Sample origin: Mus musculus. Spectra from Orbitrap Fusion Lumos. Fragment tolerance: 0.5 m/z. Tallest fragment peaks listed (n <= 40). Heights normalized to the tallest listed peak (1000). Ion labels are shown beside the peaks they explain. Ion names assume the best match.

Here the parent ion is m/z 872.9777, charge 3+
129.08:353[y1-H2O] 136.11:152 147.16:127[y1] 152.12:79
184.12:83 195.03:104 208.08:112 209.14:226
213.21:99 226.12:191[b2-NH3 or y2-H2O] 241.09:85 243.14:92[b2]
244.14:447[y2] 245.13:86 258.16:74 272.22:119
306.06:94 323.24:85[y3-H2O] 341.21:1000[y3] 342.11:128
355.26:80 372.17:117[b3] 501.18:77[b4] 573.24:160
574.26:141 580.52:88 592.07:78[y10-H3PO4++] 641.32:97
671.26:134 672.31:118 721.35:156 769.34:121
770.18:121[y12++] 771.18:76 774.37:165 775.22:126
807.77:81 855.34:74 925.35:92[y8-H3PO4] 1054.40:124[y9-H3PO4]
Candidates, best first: {"NKEES(+79.97)S(+79.97)EDEEKES(+79.97)EEEQPPK": "high, 99%"}
Elemental formula: C95H152N25O55P3
Calculated monoisotopic mass: 2615.9078 Da
Explained intensity: 49%
From protein: Protein DEK (Dek, Q7TNV0)
Protein's organism: Mus musculus
Neutral mass: 2615.911 Da